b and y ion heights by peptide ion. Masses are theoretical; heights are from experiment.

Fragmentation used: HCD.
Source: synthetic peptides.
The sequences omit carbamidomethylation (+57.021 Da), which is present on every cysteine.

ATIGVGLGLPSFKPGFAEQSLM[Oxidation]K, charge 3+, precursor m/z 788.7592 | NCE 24
-----
{147.113, 1} [y1]
{173.092, 8} [b2]
{286.176, 1} [b3]
{294.148, 2} [y2]
{343.198, 24} [b4]
{407.232, 1} [y3]
{442.266, 16} [b5]
{494.264, 2} [y4]
{499.287, 5} [b6]
{562.276, 4} [y10++]
{612.372, 6} [b7]
{622.323, 1} [y5]
{626.324, 3} [y11++]
{669.393, 5} [b8]
{699.858, 1} [y12++]
{743.374, 2} [y13++]
{751.365, 2} [y6]
{782.477, 5} [b9]
{791.900, 83} [y14++]
{822.403, 2} [y7]
{848.442, 14} [y15++]
{876.953, 67} [y16++]
{933.495, 18} [y17++]
{962.006, 100} [y18++]
{1011.540, 15} [y19++]
{1026.492, 1} [y9]
{1040.051, 43} [y20++]
{1096.593, 8} [y21++]
{1123.545, 15} [y10]
{1251.640, 1} [y11]
{1582.793, 3} [y14]
-----

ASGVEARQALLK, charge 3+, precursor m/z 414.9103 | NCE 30
-----
{147.113, 52} [y1]
{159.076, 30} [b2]
{216.098, 1} [b3]
{260.197, 35} [y2]
{315.166, 1} [b4]
{373.281, 5} [y3]
{400.206, 7} [b8++]
{400.261, 19} [y7++]
{444.318, 3} [y4]
{464.782, 28} [y8++]
{514.317, 15} [y9++]
{542.827, 100} [y10++]
{572.377, 1} [y5]
{586.343, 96} [y11++]
{728.478, 2} [y6]
{799.515, 4} [y7]
{928.557, 13} [y8]
-----

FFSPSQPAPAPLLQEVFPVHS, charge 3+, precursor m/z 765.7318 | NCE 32
-----
{243.109, 79} [y2]
{295.144, 20} [b2]
{382.176, 12} [b3]
{439.230, 100} [y4]
{586.298, 46} [y5]
{685.367, 27} [y6]
{694.320, 12} [b6]
{814.409, 27} [y7]
{862.409, 11} [b8]
{942.468, 27} [y8]
{1030.499, 32} [b10]
{1055.552, 23} [y9]
{1240.636, 9} [b12]
{1265.689, 12} [y11]
{1433.779, 12} [y13]
-----

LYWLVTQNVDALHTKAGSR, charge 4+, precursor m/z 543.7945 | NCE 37
-----
{175.119, 45} [y1]
{277.155, 33} [b2]
{319.172, 20} [y3]
{378.709, 44} [y7++]
{390.210, 40} [y4]
{435.251, 16} [y8++]
{463.234, 78} [b3]
{470.770, 41} [y9++]
{518.305, 39} [y5]
{528.283, 100} [y10++]
{576.318, 28} [b4]
{577.817, 18} [y11++]
{619.352, 93} [y6]
{634.839, 42} [y12++]
{675.386, 7} [b5]
{749.392, 26} [y14++]
{756.411, 84} [y7]
{798.926, 6} [y15++]
{869.495, 29} [y8]
{940.532, 27} [y9]
{1055.559, 44} [y10]
{1154.628, 7} [y11]
{1268.671, 9} [y12]
-----

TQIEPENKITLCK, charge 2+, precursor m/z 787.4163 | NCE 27
-----
{147.113, 6} [y1]
{230.114, 100} [b2]
{307.143, 22} [y2]
{343.198, 30} [b3]
{420.228, 9} [y3]
{472.240, 26} [b4]
{521.275, 15} [y4]
{551.800, 18} [y9++]
{577.806, 2} [b10++]
{616.321, 6} [y10++]
{634.348, 6} [b11++]
{634.359, 6} [y5]
{672.863, 23} [y11++]
{698.336, 2} [b6]
{736.893, 4} [y12++]
{762.454, 2} [y6]
{876.497, 6} [y7]
{1053.557, 7} [b9]
{1102.593, 96} [y9]
{1154.605, 6} [b10]
{1231.635, 30} [y10]
{1267.689, 8} [b11]
{1344.719, 30} [y11]
{1427.720, 2} [b12]
-----

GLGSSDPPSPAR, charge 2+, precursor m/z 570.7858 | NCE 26
-----
{171.113, 13} [b2]
{175.119, 3} [y1]
{228.134, 8} [b3]
{312.677, 16} [y6++]
{315.166, 8} [b4]
{343.209, 7} [y3]
{370.190, 2} [y7++]
{402.198, 3} [b5]
{430.241, 1} [y4]
{457.222, 2} [y9++]
{485.733, 8} [y10++]
{517.225, 22} [b6]
{527.294, 14} [y5]
{542.275, 2} [y11++]
{614.278, 2} [b7]
{624.346, 100} [y6]
{711.331, 2} [b8]
{739.373, 12} [y7]
{798.363, 7} [b9]
{826.405, 12} [y8]
{913.437, 6} [y9]
{966.453, 2} [b11]
{970.459, 19} [y10]
-----

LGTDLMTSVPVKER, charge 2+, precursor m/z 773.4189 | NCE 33
-----
{171.113, 10} [b2]
{175.119, 21} [y1]
{272.160, 4} [b3]
{304.162, 5} [y2]
{387.187, 36} [b4]
{432.257, 6} [y3]
{458.267, 2} [y8++]
{500.271, 8} [b5]
{523.787, 7} [y9++]
{531.325, 2} [y4]
{580.329, 8} [y10++]
{628.378, 86} [y5]
{631.312, 4} [b6]
{637.842, 7} [y11++]
{686.363, 3} [b13++]
{688.366, 8} [y12++]
{716.877, 7} [y13++]
{727.446, 20} [y6]
{732.360, 3} [b7]
{814.478, 46} [y7]
{819.392, 2} [b8]
{915.526, 100} [y8]
{918.460, 2} [b9]
{1046.566, 76} [y9]
{1159.650, 15} [y10]
{1274.677, 9} [y11]
{1432.746, 3} [y13]
-----

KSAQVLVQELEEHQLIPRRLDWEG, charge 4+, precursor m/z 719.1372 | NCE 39
-----
{216.134, 8} [b2]
{257.653, 4} [b5++]
{287.171, 8} [b3]
{415.230, 32} [b4]
{506.188, 7} [y4]
{514.298, 100} [b5]
{571.309, 6} [y9++]
{627.382, 79} [b6]
{627.851, 14} [y10++]
{691.881, 26} [y11++]
{726.451, 35} [b7]
{752.425, 23} [b19+++]
{760.410, 66} [y12++]
{775.373, 12} [y6]
{787.417, 8} [y19+++]
{824.931, 37} [y13++]
{854.509, 11} [b8]
{889.453, 63} [y14++]
{945.995, 46} [y15++]
{983.552, 12} [b9]
{1010.516, 51} [y16++]
{1028.527, 10} [y8]
{1074.545, 28} [y17++]
{1124.079, 18} [y18++]
{1180.621, 13} [y19++]
-----

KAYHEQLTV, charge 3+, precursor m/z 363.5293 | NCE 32
-----
{110.071, 48} [imm. H]
{118.086, 100} [y1]
{200.139, 5} [b2]
{219.134, 15} [y2]
{250.634, 9} [b4++]
{315.156, 43} [b5++]
{363.203, 22} [b3]
{379.185, 66} [b6++]
{435.727, 5} [b7++]
{500.262, 26} [b4]
{757.363, 30} [b6]
-----

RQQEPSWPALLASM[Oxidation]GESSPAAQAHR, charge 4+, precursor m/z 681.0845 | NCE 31
-----
{175.119, 21} [y1]
{312.178, 12} [y2]
{327.178, 6} [y6++]
{375.704, 37} [y7++]
{383.215, 16} [y3]
{413.226, 8} [b3]
{419.220, 7} [y8++]
{456.720, 7} [b7++]
{505.246, 16} [b8++]
{511.274, 13} [y4]
{540.765, 22} [b9++]
{542.268, 41} [b4]
{555.768, 10} [y11++]
{582.311, 22} [y5]
{597.307, 25} [b10++]
{603.969, 29} [y18+++]
{629.286, 17} [y12++]
{639.321, 8} [b5]
{653.849, 10} [b11++]
{672.802, 52} [y13++]
{689.367, 7} [b12++]
{708.320, 78} [y14++]
{726.353, 70} [b6]
{727.357, 27} [y21+++]
{732.883, 7} [b13++]
{750.401, 71} [y7]
{764.862, 34} [y15++]
{806.401, 7} [b14++]
{821.404, 35} [y16++]
{837.433, 19} [y8]
{856.923, 24} [y17++]
{905.449, 69} [y18++]
{912.432, 100} [b7]
{924.465, 31} [y9]
{1080.522, 27} [b9]
{1110.529, 16} [y11]
{1193.606, 16} [b10]
-----

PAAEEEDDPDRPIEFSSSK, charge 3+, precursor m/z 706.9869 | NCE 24
-----
{147.113, 5} [y1]
{169.097, 36} [b2]
{234.145, 4} [y2]
{240.134, 16} [b3]
{321.177, 3} [y3]
{369.177, 13} [b4]
{408.209, 3} [y4]
{498.219, 6} [b5]
{525.783, 6} [y9++]
{555.277, 3} [y5]
{613.252, 3} [b11++]
{627.262, 3} [b6]
{631.822, 100} [y11++]
{684.320, 2} [y6]
{689.336, 31} [y12++]
{742.289, 11} [b7]
{746.849, 12} [y13++]
{782.842, 4} [b14++]
{811.371, 20} [y14++]
{856.376, 2} [b15++]
{857.316, 30} [b8]
{875.892, 29} [y15++]
{894.457, 3} [y8]
{940.413, 27} [y16++]
{975.932, 88} [y17++]
{1011.450, 44} [y18++]
{1262.638, 4} [y11]
-----